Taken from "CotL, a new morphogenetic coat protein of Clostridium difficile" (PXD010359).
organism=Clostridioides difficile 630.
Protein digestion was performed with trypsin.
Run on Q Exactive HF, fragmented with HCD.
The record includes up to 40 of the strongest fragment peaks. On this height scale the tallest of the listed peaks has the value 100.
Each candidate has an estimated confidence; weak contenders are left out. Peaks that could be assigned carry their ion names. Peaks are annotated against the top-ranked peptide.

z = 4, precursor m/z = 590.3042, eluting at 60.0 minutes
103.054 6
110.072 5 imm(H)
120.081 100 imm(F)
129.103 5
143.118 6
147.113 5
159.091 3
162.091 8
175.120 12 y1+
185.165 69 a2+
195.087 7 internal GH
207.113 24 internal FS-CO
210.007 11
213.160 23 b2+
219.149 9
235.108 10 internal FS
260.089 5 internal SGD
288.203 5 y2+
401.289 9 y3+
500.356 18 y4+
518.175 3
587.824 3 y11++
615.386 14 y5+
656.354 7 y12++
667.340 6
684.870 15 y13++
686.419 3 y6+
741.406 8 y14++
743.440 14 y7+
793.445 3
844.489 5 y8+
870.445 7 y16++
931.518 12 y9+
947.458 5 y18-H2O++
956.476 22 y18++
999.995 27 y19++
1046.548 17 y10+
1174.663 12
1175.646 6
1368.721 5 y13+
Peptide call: IVFSGDEEIGHKDSTGADVILR
Probability correct: 0.99
Mods: none
Monoisotopic mass: 2357.1863 Da
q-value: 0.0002
Protein's organism: Clostridioides difficile
Observed mass: 2357.188 Da
Order taken from the database: I1-V2, G5-D6